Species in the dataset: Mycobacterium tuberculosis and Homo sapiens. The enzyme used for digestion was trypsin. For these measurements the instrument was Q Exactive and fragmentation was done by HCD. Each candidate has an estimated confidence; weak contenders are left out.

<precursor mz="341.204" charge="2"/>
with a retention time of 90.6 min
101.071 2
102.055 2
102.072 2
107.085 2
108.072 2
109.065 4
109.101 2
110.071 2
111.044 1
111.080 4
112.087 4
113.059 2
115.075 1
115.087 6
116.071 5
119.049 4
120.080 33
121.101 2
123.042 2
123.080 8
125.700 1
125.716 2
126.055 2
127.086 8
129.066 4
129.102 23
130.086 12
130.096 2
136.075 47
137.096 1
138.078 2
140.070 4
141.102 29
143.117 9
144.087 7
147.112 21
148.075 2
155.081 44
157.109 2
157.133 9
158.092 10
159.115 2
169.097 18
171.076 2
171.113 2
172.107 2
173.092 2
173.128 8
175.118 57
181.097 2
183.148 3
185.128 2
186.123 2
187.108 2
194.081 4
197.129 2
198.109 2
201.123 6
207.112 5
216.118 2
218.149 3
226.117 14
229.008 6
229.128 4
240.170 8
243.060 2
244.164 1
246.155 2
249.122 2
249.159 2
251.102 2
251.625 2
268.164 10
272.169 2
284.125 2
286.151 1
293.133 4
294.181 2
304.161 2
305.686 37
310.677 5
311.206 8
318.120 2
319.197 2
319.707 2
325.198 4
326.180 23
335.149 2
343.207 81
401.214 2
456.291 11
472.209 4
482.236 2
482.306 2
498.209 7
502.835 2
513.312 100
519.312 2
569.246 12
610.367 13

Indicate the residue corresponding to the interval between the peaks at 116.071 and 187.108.
The spacing comes out at 71.037. That corresponds to alanine (A), residue mass 71.037.

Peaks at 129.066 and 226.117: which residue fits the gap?
The distance between the peaks is 97.051, which fits the residue mass of proline (P), 97.053.

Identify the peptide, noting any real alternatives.
- AGPLRAP - firm, 98%

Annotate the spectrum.
a2 at 101.071, imm R-NH3 at 112.087, y1 at 116.071, b2 at 129.066, y2-H2O at 169.097, y2 at 187.108, b3 at 226.117, internal-GPL at 268.164, y6++ at 305.686, y3-H2O at 325.198, y3-NH3 at 326.180, y3 at 343.207, y4 at 456.291, y6 at 610.367

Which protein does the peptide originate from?
Cystatin-C (CST3, P01034, Homo sapiens), residues 2 to 8.

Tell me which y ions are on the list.
y1, y2, y3, y4 and y6.